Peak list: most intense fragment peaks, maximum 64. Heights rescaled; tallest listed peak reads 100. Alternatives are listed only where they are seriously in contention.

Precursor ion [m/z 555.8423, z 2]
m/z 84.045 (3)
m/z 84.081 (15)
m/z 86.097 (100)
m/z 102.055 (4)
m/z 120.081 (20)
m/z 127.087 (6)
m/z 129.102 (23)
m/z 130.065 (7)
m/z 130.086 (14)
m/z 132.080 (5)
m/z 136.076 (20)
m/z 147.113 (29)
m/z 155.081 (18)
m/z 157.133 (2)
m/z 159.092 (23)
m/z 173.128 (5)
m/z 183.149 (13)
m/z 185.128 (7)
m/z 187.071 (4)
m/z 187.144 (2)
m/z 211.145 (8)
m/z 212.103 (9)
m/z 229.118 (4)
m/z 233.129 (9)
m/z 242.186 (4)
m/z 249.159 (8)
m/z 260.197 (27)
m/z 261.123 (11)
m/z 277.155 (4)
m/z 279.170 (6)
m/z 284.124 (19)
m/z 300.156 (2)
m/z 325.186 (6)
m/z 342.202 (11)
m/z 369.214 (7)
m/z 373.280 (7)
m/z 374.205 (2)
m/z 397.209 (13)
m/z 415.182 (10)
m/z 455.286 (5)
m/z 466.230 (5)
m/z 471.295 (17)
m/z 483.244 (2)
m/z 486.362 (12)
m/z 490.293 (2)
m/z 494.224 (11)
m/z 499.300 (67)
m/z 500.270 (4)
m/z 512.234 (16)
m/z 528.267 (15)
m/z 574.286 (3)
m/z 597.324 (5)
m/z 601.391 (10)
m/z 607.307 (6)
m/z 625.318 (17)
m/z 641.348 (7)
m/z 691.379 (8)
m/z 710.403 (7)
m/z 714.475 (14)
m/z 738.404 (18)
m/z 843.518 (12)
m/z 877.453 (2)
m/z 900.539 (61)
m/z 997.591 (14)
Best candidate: LPGEIDLILK (high)
Mods: none; Calculated monoisotopic mass: 1109.6696 Da; Cleavages seen: 9 of 9; Protein: NAD(P)H oxidase (H2O2-forming) (MEDL_7909, A0A8S3QDP3); Location: 759-768; Measured neutral mass: 1109.670 Da; Stretches of unproven order: none
Peak labels: 84.045: imm(E-H2O); 84.081: imm(K-NH3); 86.097: imm(L/I); 102.055: imm(E); 127.087: int(PG-CO); 129.102: y1-H2O; 130.086: y1-NH3; 147.113: y1; 155.081: int(PG); 183.149: a2; 187.071: int(GE); 211.145: b2; 229.118: int(ID); 242.186: y2-H2O; 260.197: y2; 284.124: int(PGE); 300.156: int(GEI); 342.202: int(IDL); 369.214: a4; 373.280: y3; 397.209: b4; 415.182: int(GEID); 455.286: int(IDLI); 486.362: y4; 490.293: y9-H2O 2+; 499.300: y9 2+; 512.234: int(PGEID); 597.324: a6; 601.391: y5; 607.307: b6-H2O; 625.318: b6; 710.403: a7; 714.475: y6; 738.404: b7; 843.518: y7; 900.539: y8; 997.591: y9

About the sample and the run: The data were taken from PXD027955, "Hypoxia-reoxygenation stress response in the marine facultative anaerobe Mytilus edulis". The sample comes from Mytilus edulis. The study tests how isolated mitochondria of the blue mussel respond to acute hypoxia-reoxygenation stress (10 min anoxia then 15 min reoxygenation) compared with normoxic controls. Enriched mitochondrial phosphoproteins were analysed by label-free LC-MS/MS in five biological replicates per condition. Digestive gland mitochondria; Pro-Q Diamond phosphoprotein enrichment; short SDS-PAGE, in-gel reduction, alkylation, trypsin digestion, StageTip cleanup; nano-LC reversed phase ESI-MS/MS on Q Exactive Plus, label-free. Experimental condition: material: digestive gland mitochondria; extract: phosphoprotein enrichment; treatment: hypoxia-reoxygenation (10 min anoxia, 15 min reoxygenation). Enzyme: trypsin.